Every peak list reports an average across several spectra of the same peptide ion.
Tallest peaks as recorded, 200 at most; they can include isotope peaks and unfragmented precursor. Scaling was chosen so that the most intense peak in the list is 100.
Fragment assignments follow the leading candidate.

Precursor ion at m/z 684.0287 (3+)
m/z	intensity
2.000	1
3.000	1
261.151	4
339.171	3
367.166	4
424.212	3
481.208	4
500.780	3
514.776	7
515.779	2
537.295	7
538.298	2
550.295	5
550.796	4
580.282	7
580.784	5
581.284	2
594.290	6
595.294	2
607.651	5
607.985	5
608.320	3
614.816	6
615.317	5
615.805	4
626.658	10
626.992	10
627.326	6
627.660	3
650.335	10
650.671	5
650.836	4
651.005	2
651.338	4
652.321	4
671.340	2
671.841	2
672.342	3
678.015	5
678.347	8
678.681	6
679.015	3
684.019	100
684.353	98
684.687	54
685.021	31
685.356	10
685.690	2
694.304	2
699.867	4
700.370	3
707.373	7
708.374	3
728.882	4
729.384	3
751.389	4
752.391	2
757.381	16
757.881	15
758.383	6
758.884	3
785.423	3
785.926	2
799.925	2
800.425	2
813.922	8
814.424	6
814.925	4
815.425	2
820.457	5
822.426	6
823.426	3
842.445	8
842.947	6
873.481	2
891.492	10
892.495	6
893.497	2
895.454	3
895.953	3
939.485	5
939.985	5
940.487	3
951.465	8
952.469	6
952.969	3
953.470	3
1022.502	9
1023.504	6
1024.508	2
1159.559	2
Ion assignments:
261.151: y2
424.212: y3
537.295: y4
652.321: y5
751.389: y6
822.426: y7
951.465: y8
1022.502: y9
1159.559: y10
580.282: y10^2
615.805: y11^2
672.342: y12^2
728.882: y13^2
785.423: y14^2
842.445: y15^2
607.651: y16^3
939.485: y17^2
626.658: y17^3
367.166: b4
481.208: b5
594.290: b6
707.373: b7
820.457: b8
891.492: b9
514.776: b10^2
550.295: b11^2
614.816: b12^2
650.335: b13^2
699.867: b14^2
757.381: b15^2
813.922: b16^2
895.454: b17^2
873.481: b9-H2O
339.171: a4
678.015: prec-H2O^3
678.347: prec-NH3^3
684.019: prec^3
538.298: y4 13C
550.796: b11^2 13C
580.784: y10^2 13C
581.284: y10^2 13C2
595.294: b6 13C
607.985: y16^3 13C
608.320: y16^3 13C2
615.317: b12^2 13C
626.992: y17^3 13C
627.326: y17^3 13C2
627.660: y17^3 13C3
650.836: b13^2 13C
651.338: b13^2 13C2
678.681: prec-NH3^3 13C
679.015: prec-NH3^3 13C2
684.353: prec^3 13C
684.687: prec^3 13C2
685.021: prec^3 13C3
700.370: b14^2 13C
708.374: b7 13C
729.384: y13^2 13C
752.391: y6 13C
757.881: b15^2 13C
758.383: b15^2 13C2
758.884: b15^2 13C3
785.926: y14^2 13C
814.424: b16^2 13C
814.925: b16^2 13C2
815.425: b16^2 13C3
823.426: y7 13C
842.947: y15^2 13C
892.495: b9 13C
893.497: b9 13C2
895.953: b17^2 13C
939.985: y17^2 13C
940.487: y17^2 13C2
952.469: y8 13C
953.470: y8 13C2
1023.504: y9 13C
1024.508: y9 13C2
Proposed sequence: TAGHNILLAHAEAVDLYNK (near certain, 99%)
Elemental formula: C91H144N26O28
Calculated monoisotopic mass: 2049.0643 Da
Share of listed intensity explained: 95%

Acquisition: organism=Zea mays. Precursor fragmentation: CID.